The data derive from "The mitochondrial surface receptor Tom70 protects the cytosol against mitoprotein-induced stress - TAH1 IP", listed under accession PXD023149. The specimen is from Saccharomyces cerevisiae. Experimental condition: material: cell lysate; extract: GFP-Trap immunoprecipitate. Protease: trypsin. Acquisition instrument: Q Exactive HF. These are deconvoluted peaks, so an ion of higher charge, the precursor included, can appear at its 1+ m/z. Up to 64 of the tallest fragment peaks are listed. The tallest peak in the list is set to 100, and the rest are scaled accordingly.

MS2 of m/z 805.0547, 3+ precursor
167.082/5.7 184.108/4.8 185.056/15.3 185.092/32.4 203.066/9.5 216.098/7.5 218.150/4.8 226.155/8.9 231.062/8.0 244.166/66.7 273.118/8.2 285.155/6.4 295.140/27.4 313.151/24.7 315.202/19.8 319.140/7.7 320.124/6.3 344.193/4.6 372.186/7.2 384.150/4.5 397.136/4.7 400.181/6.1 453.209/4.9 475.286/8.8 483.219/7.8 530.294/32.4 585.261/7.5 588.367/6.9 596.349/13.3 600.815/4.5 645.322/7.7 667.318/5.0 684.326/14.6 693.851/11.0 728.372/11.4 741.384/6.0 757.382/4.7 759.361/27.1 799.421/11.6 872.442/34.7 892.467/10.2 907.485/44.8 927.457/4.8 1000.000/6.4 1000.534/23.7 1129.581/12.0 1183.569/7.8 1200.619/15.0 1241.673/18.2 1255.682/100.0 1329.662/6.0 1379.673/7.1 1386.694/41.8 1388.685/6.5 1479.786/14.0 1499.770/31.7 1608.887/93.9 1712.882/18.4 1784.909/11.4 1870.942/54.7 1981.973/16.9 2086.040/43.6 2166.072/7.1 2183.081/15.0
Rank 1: DDPSQSANVLGEAQ(+0.98)KLNDSQAPK [firm]
Modifications: deamidation on Q14
Molecular formula: C99H161N29O41
Theoretical neutral mass: 2412.1405 Da
Bonds covered: 18 of 22
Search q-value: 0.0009
Protein's organism: Staphylococcus aureus
Neutral mass: 2412.142 Da
Residues whose order the peaks leave open: N8-V9, S19-Q20, P22-K23
Annotation:
mz,ion
244.166,y2 +PK
315.202,y3 +A
530.294,y5 +SQ
645.322,y6 +D
759.361,y7 +N
872.442,y8 +L
1000.534,y9 +K
1129.581,y10 +Q(+0.98)
1200.619,y11 +A
600.815,y11 2+
1329.662,y12 +E
1386.694,y13 +G
693.851,y13 2+
1499.770,y14 +L
1712.882,y16 +NV
892.467,y17 2+ +A
1870.942,y18 +S
1000.000,y19 2+ +Q
2086.040,y20 +S
2183.081,y21 +P
728.372,y21 3+
231.062,b2 +DD
226.155,y2-H2O
741.384,y14-H2O 2+
927.457,y18-NH3 2+
1981.973,y19-NH3
2166.072,y21-NH3
397.136,b4-H2O
203.066,a2
167.082,internal PS-H2O
185.092,internal PS
216.098,internal SQ
273.118,internal SAN
285.155,internal ANV
295.140,internal PSQ-H2O
313.151,internal PSQ
372.186,internal SANV
400.181,internal PSQS
585.261,internal PSQSAN